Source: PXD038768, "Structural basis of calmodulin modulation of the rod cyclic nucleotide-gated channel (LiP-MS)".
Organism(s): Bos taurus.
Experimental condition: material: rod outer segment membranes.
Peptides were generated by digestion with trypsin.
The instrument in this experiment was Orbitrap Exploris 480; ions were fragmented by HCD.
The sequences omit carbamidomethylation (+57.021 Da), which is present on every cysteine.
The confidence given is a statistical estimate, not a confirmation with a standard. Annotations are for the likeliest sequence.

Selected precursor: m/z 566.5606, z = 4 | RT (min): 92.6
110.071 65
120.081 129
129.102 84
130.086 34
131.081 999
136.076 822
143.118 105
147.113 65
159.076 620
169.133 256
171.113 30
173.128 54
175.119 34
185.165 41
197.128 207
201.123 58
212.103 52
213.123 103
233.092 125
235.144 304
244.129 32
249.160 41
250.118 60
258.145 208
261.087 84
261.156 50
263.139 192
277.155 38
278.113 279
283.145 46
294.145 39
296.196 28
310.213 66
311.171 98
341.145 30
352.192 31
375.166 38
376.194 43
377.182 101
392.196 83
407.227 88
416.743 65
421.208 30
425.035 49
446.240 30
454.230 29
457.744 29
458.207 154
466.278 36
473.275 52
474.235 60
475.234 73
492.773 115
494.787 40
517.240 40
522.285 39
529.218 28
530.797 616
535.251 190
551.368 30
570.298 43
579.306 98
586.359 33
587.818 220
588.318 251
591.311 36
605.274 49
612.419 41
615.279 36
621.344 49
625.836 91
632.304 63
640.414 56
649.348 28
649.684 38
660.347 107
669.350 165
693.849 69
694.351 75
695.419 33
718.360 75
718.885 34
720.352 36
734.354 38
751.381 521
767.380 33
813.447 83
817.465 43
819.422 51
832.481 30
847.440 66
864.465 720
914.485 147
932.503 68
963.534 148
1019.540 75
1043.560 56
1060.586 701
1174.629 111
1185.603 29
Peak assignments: 147.113 y1 +K, 261.156 y2 +N, 131.081 y2^2+, 813.447 y7, 407.227 y7^2+, 695.419 b7, 832.481 b8 +H, 416.743 b8^2+, 466.278 b9^2+ +V, 494.787 b10^2+ +G, 625.836 b12^2+ +FD, 669.350 b13^2+ +S, 129.102 y1-H2O, 130.086 y1-NH3, 244.129 y2-NH3, 660.347 b13-H2O^2+, 110.071 imm H, 120.081 imm F
Suggested sequence: RTVPLAGHVGFDSLPDQLVNK
Confidence: fairly high
Modified residues: none | Chemical formula: C101H163N29O30 | Mass error: +0.5 ppm | Bonds covered: 9 of 20 | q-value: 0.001 | From protein: Septin-6 (SEPTIN6, Q3SZN0) | Location: 15-35 | Measured neutral mass: 2262.213 Da | Termini: one end was not made by the enzyme | Stretches of unproven order: R1-G7, F11-D12, P15-V19